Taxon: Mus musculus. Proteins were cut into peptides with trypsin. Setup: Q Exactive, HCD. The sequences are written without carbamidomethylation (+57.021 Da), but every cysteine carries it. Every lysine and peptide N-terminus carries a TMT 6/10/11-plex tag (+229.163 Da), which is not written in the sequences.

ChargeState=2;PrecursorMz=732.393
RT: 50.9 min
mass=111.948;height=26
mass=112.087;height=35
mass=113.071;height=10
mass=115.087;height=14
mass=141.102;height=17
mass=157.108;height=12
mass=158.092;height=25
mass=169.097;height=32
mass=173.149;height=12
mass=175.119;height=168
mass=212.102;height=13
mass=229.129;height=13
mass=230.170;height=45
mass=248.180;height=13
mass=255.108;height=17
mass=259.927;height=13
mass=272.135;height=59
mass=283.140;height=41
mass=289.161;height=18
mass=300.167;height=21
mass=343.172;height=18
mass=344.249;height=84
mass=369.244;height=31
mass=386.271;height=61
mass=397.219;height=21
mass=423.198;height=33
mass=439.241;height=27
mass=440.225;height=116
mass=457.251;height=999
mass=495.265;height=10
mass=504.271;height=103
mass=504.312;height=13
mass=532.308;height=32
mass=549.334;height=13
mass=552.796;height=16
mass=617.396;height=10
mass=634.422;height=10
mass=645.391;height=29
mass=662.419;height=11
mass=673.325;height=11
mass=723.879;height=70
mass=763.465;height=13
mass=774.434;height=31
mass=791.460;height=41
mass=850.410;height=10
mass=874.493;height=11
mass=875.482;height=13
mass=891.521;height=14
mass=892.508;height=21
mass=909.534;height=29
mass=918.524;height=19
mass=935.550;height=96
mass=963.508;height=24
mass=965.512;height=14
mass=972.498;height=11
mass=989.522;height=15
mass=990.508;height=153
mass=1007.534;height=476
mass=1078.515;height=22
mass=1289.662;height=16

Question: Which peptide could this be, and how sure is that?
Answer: RYIETDPANR - 0.99

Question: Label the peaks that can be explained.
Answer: 175.119 y1+, 289.161 y2+, 457.251 y4+, 673.325 y6+, 1078.515 y9+, 386.271 b1+, 549.334 b2+, 662.419 b3+, 791.460 b4+, 892.508 b5+, 1007.534 b6+, 504.271 b6++, 552.796 b7++, 1289.662 b9+, 157.108 y1-H2O+, 158.092 y1-NH3+, 272.135 y2-NH3+, 343.172 y3-NH3+, 439.241 y4-H2O+, 440.225 y4-NH3+, 532.308 b2-NH3+, 645.391 b3-NH3+, 774.434 b4-NH3+, 874.493 b5-H2O+, 875.482 b5-NH3+, 989.522 b6-H2O+, 990.508 b6-NH3+, 495.265 b6-H2O++, 634.422 a3+, 763.465 a4+, 723.879 p-NH3++, 141.102 internal-PA-CO, 169.097 internal-PA, 283.140 internal-PAN, 112.087 imm(R-NH3), 230.170 whole tag

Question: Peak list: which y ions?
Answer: y1, y2, y4, y6 and y9.

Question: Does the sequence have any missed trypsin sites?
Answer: The enzyme failed to cut after R1, giving a count of 1.

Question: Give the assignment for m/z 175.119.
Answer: The m/z 175.119 peak is y1+, meaning the last residue (R), charge 1+.